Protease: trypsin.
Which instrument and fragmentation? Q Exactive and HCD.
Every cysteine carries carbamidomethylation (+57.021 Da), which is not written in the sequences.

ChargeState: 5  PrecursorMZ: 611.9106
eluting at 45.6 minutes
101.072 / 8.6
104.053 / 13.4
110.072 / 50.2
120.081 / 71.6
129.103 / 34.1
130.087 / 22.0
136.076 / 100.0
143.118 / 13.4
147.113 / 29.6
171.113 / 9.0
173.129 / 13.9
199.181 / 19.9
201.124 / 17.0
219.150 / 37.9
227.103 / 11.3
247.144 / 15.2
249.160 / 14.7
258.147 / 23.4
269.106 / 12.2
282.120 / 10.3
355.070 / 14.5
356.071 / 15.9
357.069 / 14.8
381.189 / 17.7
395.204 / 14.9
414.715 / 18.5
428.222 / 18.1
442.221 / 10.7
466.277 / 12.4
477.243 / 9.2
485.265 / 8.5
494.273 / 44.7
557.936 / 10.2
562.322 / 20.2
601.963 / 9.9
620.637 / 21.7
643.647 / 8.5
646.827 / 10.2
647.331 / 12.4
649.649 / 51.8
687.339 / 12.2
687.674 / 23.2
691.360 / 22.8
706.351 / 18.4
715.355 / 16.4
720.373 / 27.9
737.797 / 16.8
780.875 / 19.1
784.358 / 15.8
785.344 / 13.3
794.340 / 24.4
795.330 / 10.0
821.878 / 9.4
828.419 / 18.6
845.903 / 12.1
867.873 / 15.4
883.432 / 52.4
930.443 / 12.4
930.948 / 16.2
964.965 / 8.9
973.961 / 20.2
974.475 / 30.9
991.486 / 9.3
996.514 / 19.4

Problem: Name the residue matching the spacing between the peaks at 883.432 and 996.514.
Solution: The match is leucine or isoleucine (L/I): gap 113.082, residue mass 113.084.

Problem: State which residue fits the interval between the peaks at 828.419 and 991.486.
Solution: The spacing of 163.067 matches tyrosine (Y), whose residue mass is 163.063.

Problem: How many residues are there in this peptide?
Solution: Peptide length = 28 residues.

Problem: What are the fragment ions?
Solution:
y1+	147.113
y6+	562.322
y7+	691.360
y8+	828.419
y8++	414.715
y9+	991.486
y12++	646.827
y13++	715.355
y13+++	477.243
y14++	780.875
y17++	930.443
y17+++	620.637
y18++	973.961
y18+++	649.649
y19+++	687.339
b4+	381.189
b5+	494.273
b7+	720.373
b8+	883.432
b8++	442.221
b9+	996.514
y1-NH3+	130.087
y2-NH3+	201.124
y13-H2O++	706.351
y18-H2O++	964.965
a2+	129.103
a5+	466.277
int. GL-CO	143.118
int. GL	171.113
int. PE	227.103
int. LSG	258.147
int. MH	269.106
int. GSH	282.120
int. GSHI	395.204
imm(M)	104.053
imm(H)	110.072
imm(Y)	136.076
y12++ M+1	647.331
y19+++ M+1	687.674
y17++ M+1	930.948

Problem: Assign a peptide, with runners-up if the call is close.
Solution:
1. VGSHIPEYLLSGLEMHTSLYHESGLSAK (99%)

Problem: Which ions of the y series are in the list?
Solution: y1, y6, y7, y8, y9, y12, y13, y14, y17, y18 and y19.

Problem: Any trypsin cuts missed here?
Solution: None were missed.

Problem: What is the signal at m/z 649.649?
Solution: That's y18+++ at m/z 649.649, in other words the last 18 residues (SGLEMHTSLYHESGLSAK), charge 3+.